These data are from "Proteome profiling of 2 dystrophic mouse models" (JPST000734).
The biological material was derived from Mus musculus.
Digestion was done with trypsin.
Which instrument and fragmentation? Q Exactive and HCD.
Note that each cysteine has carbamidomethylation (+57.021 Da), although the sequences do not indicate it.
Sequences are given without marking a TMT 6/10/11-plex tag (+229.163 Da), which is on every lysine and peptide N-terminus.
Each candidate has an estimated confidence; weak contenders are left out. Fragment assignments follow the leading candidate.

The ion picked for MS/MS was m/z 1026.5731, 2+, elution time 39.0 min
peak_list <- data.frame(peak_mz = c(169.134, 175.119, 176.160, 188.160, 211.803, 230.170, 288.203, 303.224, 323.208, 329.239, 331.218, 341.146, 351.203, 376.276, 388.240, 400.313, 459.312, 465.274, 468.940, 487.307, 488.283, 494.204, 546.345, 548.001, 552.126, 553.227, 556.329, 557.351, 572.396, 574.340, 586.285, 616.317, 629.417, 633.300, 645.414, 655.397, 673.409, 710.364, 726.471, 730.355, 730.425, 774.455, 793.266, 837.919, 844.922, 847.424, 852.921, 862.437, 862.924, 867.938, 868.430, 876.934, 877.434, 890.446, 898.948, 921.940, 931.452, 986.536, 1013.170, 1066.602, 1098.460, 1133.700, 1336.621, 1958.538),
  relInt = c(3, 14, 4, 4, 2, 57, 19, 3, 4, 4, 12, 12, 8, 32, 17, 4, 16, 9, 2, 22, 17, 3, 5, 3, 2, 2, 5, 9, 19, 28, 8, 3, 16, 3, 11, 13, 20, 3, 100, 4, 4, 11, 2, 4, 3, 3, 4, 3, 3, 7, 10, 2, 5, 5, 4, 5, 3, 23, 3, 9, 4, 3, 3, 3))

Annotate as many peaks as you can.
mz,ion
376.276,y1
572.396,y3
629.417,y4
726.471,y5
1066.602,y8
331.218,b1
388.240,b2
487.307,b3
574.340,b4
673.409,b5
774.455,b6
986.536,b8
556.329,b4-H2O
655.397,b5-H2O
303.224,a1
459.312,a3
546.345,a4
645.414,a5
341.146,internal DPQ
351.203,internal PGPV
553.227,internal PDPQD
230.170,whole tag

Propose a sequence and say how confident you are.
TGVSVTPDPQDPGPVK
Chance of being right: 99%

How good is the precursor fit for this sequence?
The calculated m/z equals 1026.5725; accordingly, the error equals +0.6 ppm.

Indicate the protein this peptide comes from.
Myosin light chain kinase 2, skeletal/cardiac muscle (Mylk2, Q8VCR8), residues 195 to 210.